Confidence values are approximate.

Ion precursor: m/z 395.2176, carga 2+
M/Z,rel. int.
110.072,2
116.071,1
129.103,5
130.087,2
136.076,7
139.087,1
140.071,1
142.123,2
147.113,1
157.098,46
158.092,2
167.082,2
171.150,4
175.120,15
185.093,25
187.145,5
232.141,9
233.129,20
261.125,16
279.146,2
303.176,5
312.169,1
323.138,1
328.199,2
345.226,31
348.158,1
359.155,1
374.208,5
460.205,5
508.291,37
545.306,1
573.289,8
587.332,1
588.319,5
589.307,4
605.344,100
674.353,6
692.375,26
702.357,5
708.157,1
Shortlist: {"PSPYLGR": "99%"}
Modifications: none; Formula: C36H56N10O10; Monoisotopic mass: 788.4181 Da; Source protein: Endonuclease/exonuclease/phosphatase family domain-containing protein 1 (EEPD1, Q7L9B9); Protein positions: 384-390; Residues the ladder does not order: none
Assignments:
y_1 175.120
y_2 232.141
y_3 345.226
y_4 508.291
y_5 605.344
y_5^2 303.176
y_6 692.375
b_2 185.093
y_1-NH3 158.092
y_3-NH3 328.199
y_5-NH3 588.319
b_2-H2O 167.082
a_2 157.098
internal-PY-CO 233.129
internal-PY 261.125
internal-SPY 348.158
internal-PYL 374.208
Imm-Y 136.076

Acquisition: Sample organism: Homo sapiens. The method of fragmentation was HCD.